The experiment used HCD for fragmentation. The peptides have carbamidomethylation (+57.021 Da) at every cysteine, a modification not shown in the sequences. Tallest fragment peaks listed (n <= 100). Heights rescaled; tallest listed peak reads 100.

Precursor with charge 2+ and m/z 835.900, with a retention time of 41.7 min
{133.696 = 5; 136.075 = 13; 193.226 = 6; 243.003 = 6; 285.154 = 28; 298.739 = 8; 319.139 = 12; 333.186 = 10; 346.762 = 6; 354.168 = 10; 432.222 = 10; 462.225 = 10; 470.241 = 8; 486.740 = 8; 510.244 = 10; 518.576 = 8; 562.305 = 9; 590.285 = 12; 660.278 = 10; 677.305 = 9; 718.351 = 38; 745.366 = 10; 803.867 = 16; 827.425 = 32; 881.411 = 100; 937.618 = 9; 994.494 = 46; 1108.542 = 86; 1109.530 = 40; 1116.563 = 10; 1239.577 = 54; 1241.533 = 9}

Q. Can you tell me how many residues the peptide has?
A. Length: 14 residues.

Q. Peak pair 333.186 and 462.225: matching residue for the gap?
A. Observed difference: 129.039. Matching residue: glutamate (E). Residue mass: 129.043.

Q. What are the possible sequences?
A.
1. IGNFMNIYQQEGTR | 0.99

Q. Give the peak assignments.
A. 136.08 (imm. Y), 285.15 (b3), 319.14 (int GNF), 333.19 (y3), 432.22 (b4), 462.23 (y4), 590.29 (y5), 660.28 (b6-NH3), 677.31 (b6), 718.35 (y6), 881.41 (y7), 994.49 (y8), 1108.54 (y9), 1239.58 (y10)

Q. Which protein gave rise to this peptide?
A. Kidney mitochondrial carrier protein 1 (SLC25A30, Q5SVS4), residues 146 to 159.

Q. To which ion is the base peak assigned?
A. m/z 881.411, ion y7, the last 7 residues (YQQEGTR), charge 1+.

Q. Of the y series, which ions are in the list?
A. y3, y4, y5, y6, y7, y8, y9 and y10.

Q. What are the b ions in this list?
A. b3, b4 and b6.